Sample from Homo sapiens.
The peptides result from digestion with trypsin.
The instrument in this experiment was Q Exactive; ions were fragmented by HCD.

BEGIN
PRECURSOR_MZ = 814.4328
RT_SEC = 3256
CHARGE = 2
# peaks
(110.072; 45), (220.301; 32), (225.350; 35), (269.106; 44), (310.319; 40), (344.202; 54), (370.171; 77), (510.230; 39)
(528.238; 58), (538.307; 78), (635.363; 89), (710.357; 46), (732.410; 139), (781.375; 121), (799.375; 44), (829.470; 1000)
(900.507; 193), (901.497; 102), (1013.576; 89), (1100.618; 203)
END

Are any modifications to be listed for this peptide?
Yes. What should be reported: a heavy SILAC label on R16.

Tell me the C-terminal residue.
Arginine [R].

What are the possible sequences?
TGPSGQSLAPPPPPYR[Label:13C(6)]
Confidence: secure
Runners-up: n/a

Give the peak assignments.
829.470 = y(7), 1100.618 = y(10), 900.507 = y(8), 732.410 = y(6), 781.375 = b(9)-18, 635.363 = y(5), 1013.576 = y(9), 538.307 = y(4), 370.171 = internal PSGQ, 528.238 = b(6), 344.202 = y(2), 710.357 = b(8)-18, 510.230 = b(6)-18

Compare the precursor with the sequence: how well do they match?
The theoretical value, m/z 814.4303, yields a relative error of +3.0 ppm.

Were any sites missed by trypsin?
Zero.

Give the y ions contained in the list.
y2, y4, y5, y6, y7, y8, y9 and y10.